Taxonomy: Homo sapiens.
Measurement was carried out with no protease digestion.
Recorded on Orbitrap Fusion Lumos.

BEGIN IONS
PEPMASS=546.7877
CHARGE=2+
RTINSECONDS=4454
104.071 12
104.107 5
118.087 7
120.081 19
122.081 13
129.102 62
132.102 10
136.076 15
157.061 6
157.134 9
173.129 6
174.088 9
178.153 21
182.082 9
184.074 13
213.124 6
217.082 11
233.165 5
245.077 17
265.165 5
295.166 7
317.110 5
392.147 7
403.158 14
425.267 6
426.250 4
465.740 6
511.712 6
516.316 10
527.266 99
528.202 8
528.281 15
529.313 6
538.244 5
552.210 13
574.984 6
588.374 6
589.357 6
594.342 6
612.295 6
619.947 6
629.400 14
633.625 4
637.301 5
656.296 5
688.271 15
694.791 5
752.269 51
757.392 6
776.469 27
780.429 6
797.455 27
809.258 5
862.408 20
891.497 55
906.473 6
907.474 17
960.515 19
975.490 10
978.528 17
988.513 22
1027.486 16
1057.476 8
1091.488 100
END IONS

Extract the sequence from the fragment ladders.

Charge 2+ and m/z 546.7877 put the neutral mass of the precursor at 1091.561 Da.

The y series is read from the C-terminus and starts from water plus a proton (19.018):
y1 118.087: +99.069 = V
y ion 516.316: +398.229 = a stretch of undetermined residues
y ion 629.400: +113.084 = L/I
y ion 776.469: +147.069 = F
y ion 891.497: +115.028 = D
y ion 978.528: +87.031 = S
Step from the final y ion to the whole peptide (MH+): 114.04 = N

b ladder, starting at 1.007 for a proton, read from the N-terminus:
b ion 317.110: +316.103 = a stretch of undetermined residues
b ion 862.408: +545.298 = a stretch of undetermined residues
b ion 975.490: +113.082 = L/I
Delta (MH+ - H2O - last b): 99.07 = V

Joining the ladders at b 862.408 and y 516.316: 285.15 = a gap that could be E + R, or V + W

From these steps alone: NSDFL[285.15]LV. Read L as L or I.

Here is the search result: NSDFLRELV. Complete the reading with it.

The gap of 285.15 is RE, calculated 285.144.
Peptide mass: 1091.561 Da (calculated).

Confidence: 99%
Explained peaks: 118.09 [y1], 120.08 [immonium F], 174.09 [a2], 184.07 [b2-H2O], 317.11 [b3], 516.32 [y4], 629.40 [y5], 776.47 [y6], 862.41 [b7], 891.50 [y7], 960.52 [y8-H2O], 975.49 [b8], 978.53 [y8]